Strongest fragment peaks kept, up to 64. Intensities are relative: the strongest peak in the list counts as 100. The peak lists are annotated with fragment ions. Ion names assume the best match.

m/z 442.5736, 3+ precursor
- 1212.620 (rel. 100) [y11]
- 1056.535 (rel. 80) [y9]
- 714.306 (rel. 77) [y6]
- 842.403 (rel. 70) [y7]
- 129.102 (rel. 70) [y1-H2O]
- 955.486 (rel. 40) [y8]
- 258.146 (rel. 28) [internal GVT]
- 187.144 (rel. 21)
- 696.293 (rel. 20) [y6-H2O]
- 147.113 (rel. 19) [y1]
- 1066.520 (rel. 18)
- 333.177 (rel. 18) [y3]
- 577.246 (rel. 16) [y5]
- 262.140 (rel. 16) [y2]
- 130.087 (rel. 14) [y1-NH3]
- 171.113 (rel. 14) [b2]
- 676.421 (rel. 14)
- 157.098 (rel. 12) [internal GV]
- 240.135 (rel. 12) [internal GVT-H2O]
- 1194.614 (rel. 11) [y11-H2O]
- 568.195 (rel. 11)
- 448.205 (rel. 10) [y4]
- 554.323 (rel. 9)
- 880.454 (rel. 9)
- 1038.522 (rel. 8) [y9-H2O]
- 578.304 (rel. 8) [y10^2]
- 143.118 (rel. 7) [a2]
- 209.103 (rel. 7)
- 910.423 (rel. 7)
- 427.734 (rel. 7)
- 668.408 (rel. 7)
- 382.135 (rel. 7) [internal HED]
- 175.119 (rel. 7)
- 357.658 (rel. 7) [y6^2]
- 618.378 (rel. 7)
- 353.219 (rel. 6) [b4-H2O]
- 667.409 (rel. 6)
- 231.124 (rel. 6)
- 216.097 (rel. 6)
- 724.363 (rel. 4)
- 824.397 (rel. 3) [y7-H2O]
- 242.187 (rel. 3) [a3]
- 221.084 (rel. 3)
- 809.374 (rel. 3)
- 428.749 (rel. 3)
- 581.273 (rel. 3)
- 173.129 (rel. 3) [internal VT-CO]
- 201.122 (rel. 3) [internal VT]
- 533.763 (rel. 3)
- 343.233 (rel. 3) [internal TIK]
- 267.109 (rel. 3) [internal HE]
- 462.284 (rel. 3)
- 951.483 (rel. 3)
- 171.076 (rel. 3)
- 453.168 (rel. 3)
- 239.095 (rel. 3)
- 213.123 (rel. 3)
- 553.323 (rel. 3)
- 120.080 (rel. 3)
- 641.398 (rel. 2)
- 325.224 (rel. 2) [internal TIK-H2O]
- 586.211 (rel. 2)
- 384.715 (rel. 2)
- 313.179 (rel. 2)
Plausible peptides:
1. IGVTIKHEDADK, 99%
Mods: none
Formula: C57H96N16O20
Calculated mass: 1324.6987 Da
Error: +0.2 ppm
Matched intensity: 78%
Backbone bonds with an ion: 11 of 11

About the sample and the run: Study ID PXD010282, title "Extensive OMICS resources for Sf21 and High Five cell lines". Species in the dataset: Spodoptera frugiperda and Trichoplusia ni. Sample details: strain: High Five; material: cells; extract: tryptic peptides, high pH reversed-phase prefractionated; method: MaxQuant Andromeda peak list, HCD FTMS. The enzyme used for digestion was trypsin. Peaks come from MaxQuant's processed lists, in which most multiply charged fragments are given as 1+.